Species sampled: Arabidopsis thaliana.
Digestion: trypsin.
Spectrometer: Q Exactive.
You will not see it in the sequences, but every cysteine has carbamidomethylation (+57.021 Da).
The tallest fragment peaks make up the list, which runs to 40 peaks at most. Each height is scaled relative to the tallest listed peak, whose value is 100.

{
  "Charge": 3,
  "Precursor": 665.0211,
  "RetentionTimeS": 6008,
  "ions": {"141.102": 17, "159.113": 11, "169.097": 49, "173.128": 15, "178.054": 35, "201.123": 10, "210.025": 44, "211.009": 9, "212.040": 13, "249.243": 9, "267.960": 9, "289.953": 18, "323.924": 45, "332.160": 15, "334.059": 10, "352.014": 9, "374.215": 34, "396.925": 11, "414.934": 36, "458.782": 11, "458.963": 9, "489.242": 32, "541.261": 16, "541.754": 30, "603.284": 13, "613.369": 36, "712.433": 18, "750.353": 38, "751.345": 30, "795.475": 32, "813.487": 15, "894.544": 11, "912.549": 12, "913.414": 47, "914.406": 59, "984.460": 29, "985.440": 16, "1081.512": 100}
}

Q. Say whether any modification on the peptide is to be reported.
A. No reportable modification.

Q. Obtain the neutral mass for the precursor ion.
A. 1992.041 Da [(m/z − 1.00728) × 3].

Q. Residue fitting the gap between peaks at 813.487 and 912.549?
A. The observed gap, 99.062, agrees with the residue mass of valine (V), 99.068.

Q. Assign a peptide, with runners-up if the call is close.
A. SINKAVVTVPAYFNDAQR (prob. 99%)

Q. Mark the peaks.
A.
* 141.10 = PA-CO internal
* 169.10 = PA internal
* 173.13 = a2
* 201.12 = b2
* 332.16 = PAY internal
* 374.22 = y3
* 489.24 = y4
* 541.26 = y9++
* 603.28 = y5
* 613.37 = b6
* 712.43 = b7
* 750.35 = y6
* 795.48 = b8-H2O
* 813.49 = b8
* 894.54 = b9-H2O
* 912.55 = b9
* 913.41 = y7
* 984.46 = y8
* 1081.51 = y9

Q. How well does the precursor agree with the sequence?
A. m/z (calc) = 665.0216; error = -0.7 ppm.

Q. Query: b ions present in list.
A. b2, b6, b7, b8 and b9.